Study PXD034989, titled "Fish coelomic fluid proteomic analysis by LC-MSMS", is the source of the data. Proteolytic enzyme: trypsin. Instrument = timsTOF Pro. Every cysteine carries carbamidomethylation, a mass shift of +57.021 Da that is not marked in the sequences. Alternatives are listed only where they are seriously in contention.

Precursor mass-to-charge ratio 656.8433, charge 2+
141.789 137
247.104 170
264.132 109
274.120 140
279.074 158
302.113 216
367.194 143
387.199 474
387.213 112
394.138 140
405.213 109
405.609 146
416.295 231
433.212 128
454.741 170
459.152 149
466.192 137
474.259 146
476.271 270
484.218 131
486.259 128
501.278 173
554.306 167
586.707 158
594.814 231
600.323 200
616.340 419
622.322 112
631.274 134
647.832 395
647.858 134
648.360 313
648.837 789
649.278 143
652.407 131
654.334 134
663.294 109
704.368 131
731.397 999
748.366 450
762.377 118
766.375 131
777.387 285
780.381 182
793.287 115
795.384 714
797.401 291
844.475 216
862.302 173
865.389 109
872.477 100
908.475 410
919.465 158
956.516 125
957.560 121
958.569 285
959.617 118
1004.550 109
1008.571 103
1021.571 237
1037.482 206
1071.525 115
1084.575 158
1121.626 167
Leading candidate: QYLIM[Oxidation]TAESIK 99%
Elemental formula: C58H97N13O19S | Monoisotopic mass: 1311.6744 Da | Mass error: -1.8 ppm | Bonds covered: 6 of 10 | Precursor neutral mass: 1311.672 Da | Order taken from the database: Q1-Y2, E8-K11
Peak identities:
mz,ion
264.132,a2
274.120,b2-H2O
387.199,b3-H2O
405.213,b3
433.212,int(IM[Oxidation]TA)
454.741,y8++
476.271,y4
501.278,b4-NH3
647.832,precursor-H2O++
648.360,y6
731.397,y7-CH4SO
748.366,b6-H2O
766.375,b6
777.387,y7-H2O
795.384,y7
844.475,y8-CH4SO
908.475,y8
957.560,y9-CH4SO
1004.550,y9-NH3
1021.571,y9